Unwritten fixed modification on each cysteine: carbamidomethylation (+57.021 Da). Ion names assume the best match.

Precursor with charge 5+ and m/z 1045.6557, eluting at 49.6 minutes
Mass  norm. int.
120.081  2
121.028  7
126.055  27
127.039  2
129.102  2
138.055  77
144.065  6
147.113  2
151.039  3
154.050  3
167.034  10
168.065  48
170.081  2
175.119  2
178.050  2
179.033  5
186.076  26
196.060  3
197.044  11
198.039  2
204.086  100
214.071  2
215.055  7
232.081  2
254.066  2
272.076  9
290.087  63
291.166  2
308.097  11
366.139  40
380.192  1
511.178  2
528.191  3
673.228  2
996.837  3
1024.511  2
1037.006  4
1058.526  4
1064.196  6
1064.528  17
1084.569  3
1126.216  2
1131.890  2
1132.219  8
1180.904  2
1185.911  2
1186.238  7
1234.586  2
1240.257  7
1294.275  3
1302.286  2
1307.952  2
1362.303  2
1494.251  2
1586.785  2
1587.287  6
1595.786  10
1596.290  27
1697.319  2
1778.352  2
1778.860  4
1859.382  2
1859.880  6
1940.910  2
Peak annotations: no ion series assigned
ID: not identified

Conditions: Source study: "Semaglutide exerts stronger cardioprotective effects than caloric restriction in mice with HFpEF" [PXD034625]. The origin of the sample is Mus musculus. The sample: material: blood plasma. Digestion enzyme: trypsin. These are HCD spectra.